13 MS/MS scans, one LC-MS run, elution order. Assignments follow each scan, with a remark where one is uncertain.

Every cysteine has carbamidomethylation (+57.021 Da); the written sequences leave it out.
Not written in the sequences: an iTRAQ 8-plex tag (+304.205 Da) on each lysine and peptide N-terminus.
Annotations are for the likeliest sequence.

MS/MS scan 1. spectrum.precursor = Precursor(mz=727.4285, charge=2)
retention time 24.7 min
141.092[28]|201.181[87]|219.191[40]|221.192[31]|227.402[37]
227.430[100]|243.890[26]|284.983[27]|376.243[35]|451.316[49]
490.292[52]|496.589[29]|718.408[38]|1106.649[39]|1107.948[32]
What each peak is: none made
Match: unidentified

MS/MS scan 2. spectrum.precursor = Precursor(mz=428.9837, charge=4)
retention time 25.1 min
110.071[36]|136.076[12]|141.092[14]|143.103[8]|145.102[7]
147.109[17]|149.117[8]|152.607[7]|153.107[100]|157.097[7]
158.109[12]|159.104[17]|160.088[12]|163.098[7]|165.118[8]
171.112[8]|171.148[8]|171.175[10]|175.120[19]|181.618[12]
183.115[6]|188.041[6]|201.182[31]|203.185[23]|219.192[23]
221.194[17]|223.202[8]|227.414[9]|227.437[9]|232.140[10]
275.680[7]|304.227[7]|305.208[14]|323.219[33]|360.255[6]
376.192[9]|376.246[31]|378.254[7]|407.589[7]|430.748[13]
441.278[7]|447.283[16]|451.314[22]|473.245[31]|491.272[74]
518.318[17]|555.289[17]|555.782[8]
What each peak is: none made
Match: unassigned

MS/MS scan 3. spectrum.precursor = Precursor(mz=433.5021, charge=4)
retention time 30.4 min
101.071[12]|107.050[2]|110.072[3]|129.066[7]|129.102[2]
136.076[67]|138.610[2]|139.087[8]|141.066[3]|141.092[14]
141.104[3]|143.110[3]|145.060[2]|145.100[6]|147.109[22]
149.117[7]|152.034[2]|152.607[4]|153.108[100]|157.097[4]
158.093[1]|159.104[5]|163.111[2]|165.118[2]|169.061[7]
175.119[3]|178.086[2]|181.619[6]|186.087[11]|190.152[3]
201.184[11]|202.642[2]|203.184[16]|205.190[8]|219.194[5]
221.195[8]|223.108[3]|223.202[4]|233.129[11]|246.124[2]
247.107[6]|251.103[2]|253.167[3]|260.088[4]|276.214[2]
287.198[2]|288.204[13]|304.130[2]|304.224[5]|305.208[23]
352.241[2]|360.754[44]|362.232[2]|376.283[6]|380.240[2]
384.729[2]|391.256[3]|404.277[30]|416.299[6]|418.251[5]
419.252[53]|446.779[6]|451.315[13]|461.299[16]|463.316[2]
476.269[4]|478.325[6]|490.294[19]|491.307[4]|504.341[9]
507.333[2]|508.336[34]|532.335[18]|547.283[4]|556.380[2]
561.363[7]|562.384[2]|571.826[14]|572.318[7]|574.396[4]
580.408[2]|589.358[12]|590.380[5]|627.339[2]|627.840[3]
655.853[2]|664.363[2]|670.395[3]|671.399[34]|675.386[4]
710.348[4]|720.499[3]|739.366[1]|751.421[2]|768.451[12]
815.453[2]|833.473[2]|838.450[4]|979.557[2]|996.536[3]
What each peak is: imm. Q (101.07), imm. Y (136.08), internal SGD (260.09), tag ion (305.21), y3-17(2+) (352.24), y3(2+) (360.75), a1 (376.28), b1 (404.28), y5(2+) (446.78), y1 (451.32), b2 (461.30), y6(2+) (490.29), a3 (561.36), y7(2+) (571.83), b3 (589.36), y2-17 (590.38), y8-17(2+) (627.34), y8-17(2+) isotope (627.84), y9-17(2+) (655.85), y9(2+) (664.36), y3 (720.50)
Match: VGQYSGDLRK
Estimated confidence: 85%
Alternative assignments: none of these (confidence 15%)
Mass error: -8.3 ppm
Intensity explained: 33%
Cleavages seen: 7 of 9
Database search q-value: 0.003

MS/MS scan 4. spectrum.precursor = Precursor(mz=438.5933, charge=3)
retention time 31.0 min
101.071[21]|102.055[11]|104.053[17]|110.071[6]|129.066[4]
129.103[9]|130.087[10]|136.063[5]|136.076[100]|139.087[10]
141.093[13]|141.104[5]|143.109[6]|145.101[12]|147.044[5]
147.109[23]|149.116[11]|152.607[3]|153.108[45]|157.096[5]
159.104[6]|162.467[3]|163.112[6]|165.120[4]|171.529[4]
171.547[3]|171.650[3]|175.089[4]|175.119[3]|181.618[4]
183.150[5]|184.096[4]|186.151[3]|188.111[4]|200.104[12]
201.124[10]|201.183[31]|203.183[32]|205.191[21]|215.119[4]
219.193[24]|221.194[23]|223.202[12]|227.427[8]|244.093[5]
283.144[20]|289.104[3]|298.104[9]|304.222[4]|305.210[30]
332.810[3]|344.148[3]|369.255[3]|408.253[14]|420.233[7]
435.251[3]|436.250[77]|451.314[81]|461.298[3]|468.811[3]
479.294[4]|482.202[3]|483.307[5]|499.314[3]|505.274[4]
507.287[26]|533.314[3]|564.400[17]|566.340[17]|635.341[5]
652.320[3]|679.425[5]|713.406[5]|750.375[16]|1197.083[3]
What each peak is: none made
Match: not identified

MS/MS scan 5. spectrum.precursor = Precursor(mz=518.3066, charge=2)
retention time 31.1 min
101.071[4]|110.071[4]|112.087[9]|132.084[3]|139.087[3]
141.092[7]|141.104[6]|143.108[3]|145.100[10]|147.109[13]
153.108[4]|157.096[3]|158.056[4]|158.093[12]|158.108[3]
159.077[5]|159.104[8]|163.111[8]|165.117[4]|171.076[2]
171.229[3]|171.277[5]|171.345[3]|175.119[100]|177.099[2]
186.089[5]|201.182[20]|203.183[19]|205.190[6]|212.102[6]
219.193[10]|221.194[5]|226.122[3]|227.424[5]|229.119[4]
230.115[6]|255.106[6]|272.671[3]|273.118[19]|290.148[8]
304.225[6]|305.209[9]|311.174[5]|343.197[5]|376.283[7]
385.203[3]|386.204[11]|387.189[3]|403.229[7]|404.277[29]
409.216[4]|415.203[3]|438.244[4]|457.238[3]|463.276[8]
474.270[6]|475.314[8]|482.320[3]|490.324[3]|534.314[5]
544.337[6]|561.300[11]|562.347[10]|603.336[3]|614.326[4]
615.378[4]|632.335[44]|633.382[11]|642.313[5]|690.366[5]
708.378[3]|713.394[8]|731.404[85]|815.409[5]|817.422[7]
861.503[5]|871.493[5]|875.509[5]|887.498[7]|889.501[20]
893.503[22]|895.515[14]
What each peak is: imm. R-17 (112.09), y1-17 (158.09), y1 (175.12), internal ASA-18 (212.10), internal ASA (230.12), y2-17 (273.12), y2 (290.15), tag ion (305.21), internal ASAL (343.20), a1 (376.28), y3-17 (386.20), internal SALD (387.19), y3 (403.23), b1 (404.28), y4-17 (457.24), y4 (474.27), b2 (475.31), b3-18 (544.34), y5 (561.30), b3 (562.35), y6-18 (614.33), b4-18 (615.38), y6 (632.34), b4 (633.38), b6 (861.50)
Match: VASALDR
Estimated confidence: 90%
Mass error: -3.9 ppm
Intensity explained: 45%
Cleavages seen: 6 of 6
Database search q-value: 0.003

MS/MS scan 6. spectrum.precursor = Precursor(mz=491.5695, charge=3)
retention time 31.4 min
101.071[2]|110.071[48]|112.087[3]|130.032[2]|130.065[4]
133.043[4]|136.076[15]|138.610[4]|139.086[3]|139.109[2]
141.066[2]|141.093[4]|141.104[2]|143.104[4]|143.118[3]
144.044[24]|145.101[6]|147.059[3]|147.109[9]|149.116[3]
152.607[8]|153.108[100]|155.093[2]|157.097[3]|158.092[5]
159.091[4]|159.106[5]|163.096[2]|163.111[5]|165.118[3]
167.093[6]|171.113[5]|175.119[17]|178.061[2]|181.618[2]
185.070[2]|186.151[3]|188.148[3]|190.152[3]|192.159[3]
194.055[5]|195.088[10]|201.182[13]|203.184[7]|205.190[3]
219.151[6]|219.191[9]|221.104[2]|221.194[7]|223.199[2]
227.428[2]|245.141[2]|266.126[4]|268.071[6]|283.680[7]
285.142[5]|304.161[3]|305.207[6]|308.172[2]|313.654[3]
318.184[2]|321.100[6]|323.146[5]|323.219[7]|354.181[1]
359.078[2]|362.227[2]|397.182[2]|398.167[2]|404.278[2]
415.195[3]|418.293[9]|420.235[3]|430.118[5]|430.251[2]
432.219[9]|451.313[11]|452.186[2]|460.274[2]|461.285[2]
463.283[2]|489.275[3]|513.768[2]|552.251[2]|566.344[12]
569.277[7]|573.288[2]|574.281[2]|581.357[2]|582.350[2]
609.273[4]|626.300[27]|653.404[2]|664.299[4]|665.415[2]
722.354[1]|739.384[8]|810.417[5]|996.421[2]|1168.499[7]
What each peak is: none made
Match: unassigned

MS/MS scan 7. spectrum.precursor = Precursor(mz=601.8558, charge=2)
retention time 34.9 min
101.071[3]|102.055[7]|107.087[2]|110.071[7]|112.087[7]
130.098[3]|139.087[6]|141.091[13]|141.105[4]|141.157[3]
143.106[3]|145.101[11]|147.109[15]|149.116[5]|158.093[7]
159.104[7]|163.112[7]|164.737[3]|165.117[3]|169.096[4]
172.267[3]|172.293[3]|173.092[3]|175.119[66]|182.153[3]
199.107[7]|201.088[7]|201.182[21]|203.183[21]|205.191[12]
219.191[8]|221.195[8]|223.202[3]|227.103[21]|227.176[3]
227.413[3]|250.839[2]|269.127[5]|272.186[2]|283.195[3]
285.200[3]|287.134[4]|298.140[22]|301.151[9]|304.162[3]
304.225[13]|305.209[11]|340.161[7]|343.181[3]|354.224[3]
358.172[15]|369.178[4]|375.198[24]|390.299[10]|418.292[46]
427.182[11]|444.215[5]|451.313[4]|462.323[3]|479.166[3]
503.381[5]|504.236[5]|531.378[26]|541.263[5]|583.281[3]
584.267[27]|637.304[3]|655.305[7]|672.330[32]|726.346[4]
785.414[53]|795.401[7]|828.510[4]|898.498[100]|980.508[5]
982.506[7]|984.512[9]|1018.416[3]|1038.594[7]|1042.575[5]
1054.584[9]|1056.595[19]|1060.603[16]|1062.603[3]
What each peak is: imm. E (102.06), imm. R-17 (112.09), y1-17 (158.09), y1 (175.12), y2-17 (287.13), internal APE (298.14), y5(2+) (301.15), y2 (304.16), tag ion (305.21), y3-17 (358.17), internal APEA (369.18), y3 (375.20), a1 (390.30), b1 (418.29), internal PEAE (427.18), a2 (503.38), y4 (504.24), b2 (531.38), y5-18 (583.28), y5-17 (584.27), y6-17 (655.31), y6 (672.33), y7 (785.41), b5 (828.51)
Match: LLAPEAER
Estimated confidence: 98%
Mass error: -0.2 ppm
Intensity explained: 46%
Cleavages seen: 7 of 7
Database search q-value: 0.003

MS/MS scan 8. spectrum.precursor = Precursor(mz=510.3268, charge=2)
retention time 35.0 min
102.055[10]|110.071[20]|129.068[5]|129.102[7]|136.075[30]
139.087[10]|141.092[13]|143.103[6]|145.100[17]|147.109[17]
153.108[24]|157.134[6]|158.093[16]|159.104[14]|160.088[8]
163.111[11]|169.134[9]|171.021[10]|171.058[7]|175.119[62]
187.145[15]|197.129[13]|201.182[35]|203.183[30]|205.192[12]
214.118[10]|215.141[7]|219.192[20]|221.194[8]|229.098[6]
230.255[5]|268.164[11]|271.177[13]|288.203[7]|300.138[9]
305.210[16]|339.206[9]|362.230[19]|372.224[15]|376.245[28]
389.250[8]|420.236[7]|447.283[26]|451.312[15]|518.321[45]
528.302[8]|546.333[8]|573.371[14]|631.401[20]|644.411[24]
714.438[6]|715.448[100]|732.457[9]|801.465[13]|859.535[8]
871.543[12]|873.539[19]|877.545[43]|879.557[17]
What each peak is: y1-17 (158.09), y1 (175.12), y2-17 (271.18), y2 (288.20), tag ion (305.21), y3-17 (372.22), b1 (376.25), y3 (389.25), b2 (447.28), b3 (518.32), y5 (573.37), b4 (631.40), y6 (644.41), b5-18 (714.44), b5 (732.46)
Match: AAALTLR
Estimated confidence: 80%
Alternative assignments: none of these (confidence 20%)

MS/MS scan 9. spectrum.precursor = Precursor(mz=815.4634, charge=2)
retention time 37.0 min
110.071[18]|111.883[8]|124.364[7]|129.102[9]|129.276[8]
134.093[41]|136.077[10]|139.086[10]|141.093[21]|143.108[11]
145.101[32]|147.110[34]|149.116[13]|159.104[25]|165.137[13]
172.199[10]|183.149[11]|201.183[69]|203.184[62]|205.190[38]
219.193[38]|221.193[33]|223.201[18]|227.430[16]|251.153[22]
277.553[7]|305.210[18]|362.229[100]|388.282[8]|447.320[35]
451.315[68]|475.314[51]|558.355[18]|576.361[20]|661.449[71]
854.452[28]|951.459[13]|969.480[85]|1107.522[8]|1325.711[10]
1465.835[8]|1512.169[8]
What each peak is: tag ion (305.21), b1 (362.23), a2 (447.32), y1 (451.32), b2 (475.31), b3-18 (558.36), b3 (576.36), y3 (661.45), b5 (854.45), b6-18 (951.46), b6 (969.48)
Match: GITYDDPIK
Estimated confidence: 80%
Alternative assignments: none of these (confidence 20%)

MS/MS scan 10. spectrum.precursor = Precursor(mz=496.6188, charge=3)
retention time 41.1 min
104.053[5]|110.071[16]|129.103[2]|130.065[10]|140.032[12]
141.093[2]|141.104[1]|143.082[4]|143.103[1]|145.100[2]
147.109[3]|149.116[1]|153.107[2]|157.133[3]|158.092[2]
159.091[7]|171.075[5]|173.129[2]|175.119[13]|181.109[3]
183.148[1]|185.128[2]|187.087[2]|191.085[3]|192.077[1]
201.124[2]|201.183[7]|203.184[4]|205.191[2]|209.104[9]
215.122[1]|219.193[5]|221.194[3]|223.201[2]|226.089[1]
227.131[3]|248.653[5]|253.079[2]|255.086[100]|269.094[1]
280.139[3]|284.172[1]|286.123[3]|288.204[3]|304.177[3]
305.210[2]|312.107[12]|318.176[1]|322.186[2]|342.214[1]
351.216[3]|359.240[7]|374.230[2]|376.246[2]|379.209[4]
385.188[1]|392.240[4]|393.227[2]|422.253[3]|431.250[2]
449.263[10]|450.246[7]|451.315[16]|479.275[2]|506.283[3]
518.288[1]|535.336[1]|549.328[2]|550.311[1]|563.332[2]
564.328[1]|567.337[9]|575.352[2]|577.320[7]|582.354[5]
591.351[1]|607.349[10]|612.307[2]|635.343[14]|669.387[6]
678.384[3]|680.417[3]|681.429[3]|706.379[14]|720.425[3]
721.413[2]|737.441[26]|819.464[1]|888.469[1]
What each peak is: imm. M (104.05), imm. W (159.09), tag ion (305.21), b1 (392.24), b2-18 (431.25), b2 (449.26), y1 (451.32), y2 (582.35), a3 (607.35), b3 (635.34), y3 (669.39), a4 (678.38), b4 (706.38), b5 (819.46)
Match: SGWALSMK
Estimated confidence: 95%
Mass error: -5.5 ppm
Intensity explained: 21%
Cleavages seen: 7 of 7
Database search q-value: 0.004

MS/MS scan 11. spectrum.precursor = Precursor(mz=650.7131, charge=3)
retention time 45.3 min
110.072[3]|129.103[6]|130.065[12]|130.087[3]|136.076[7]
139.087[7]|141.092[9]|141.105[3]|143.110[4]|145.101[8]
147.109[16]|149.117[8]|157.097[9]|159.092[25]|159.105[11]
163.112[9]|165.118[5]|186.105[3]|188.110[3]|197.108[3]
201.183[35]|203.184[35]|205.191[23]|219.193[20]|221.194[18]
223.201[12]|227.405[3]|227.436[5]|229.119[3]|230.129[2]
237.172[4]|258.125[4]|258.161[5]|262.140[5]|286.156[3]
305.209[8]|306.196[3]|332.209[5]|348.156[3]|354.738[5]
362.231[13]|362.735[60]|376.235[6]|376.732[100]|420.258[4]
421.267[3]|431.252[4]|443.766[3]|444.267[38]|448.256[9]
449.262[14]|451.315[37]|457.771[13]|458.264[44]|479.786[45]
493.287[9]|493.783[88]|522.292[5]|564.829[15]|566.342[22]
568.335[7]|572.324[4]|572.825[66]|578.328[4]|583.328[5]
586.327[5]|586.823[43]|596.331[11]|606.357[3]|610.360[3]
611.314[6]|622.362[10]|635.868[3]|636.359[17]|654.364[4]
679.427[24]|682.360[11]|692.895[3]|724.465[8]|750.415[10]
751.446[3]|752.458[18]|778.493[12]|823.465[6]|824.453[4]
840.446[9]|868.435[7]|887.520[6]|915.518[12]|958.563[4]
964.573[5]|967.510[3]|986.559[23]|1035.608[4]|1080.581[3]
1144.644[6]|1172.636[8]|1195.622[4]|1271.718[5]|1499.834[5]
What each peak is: none made
Match: none found

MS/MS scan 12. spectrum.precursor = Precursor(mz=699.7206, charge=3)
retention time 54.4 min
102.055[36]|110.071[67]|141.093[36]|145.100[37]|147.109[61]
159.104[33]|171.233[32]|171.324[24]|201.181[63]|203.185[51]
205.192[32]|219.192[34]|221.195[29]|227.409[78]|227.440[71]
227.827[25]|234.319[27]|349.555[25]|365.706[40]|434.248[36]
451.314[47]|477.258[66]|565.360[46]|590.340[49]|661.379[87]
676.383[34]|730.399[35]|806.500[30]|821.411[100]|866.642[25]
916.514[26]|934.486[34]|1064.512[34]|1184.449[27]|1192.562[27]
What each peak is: imm. E (102.06), y1 (451.31), b2 (477.26), y2 (565.36), b3 (590.34), b4 (661.38), y3-17 (676.38), y4 (806.50), b5 (821.41), b6 (934.49), b8 (1192.56)
Match: GDLACLEEVLQNK
Estimated confidence: 99%
Mass error: +0.1 ppm
Intensity explained: 37%
Cleavages seen: 9 of 12
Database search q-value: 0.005

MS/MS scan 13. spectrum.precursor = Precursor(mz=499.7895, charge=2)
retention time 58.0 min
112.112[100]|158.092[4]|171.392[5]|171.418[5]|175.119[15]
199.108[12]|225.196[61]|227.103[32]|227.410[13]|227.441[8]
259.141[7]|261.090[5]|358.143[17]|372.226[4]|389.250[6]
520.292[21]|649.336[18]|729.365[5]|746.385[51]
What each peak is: none made
Match: none found

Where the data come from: Source organism: Capra hircus. Sample conditions: strain: Anhui white goat; material: ovary; itraq mix: prepubertal and pubertal ovaries. The protein sample was treated with trypsin for digestion. Measurements were performed with Q Exactive HF as the instrument.